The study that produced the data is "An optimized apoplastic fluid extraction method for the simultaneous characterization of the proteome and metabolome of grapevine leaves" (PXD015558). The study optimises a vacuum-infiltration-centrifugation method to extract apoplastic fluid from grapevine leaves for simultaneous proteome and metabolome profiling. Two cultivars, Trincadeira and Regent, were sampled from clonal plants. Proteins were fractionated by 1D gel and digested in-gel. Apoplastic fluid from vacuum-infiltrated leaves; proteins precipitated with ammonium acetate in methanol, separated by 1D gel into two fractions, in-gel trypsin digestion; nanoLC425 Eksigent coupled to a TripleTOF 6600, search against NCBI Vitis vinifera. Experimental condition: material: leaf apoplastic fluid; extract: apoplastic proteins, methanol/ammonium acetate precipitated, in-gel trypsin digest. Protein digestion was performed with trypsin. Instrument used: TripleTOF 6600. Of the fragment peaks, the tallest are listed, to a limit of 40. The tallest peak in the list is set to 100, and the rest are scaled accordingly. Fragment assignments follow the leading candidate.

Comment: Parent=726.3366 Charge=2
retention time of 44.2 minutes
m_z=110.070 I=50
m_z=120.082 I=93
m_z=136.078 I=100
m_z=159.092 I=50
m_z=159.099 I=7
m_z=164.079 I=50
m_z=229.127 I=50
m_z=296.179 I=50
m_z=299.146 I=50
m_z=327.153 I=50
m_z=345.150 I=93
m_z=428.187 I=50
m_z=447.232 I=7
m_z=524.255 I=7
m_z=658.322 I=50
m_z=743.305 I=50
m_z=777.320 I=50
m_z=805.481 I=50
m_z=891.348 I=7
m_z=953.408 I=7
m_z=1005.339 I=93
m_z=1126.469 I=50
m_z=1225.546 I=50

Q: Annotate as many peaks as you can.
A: {"y3+": 447.232, "y7+": 953.408, "b1+": 164.079, "b2+": 327.153, "b3+": 428.187, "b6+": 777.320, "y5-NH3+": 658.322, "a2+": 299.146, "Imm-H": 110.070, "Imm-Y": 136.078, "Imm-W": 159.092}

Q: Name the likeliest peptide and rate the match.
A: [Delta:H(2)C(2)]-HYTAYDLDNWK
Assignment confidence: 0.85
Runners-up: another sequence or form, probability 0.15

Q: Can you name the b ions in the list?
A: b1, b2, b3 and b6.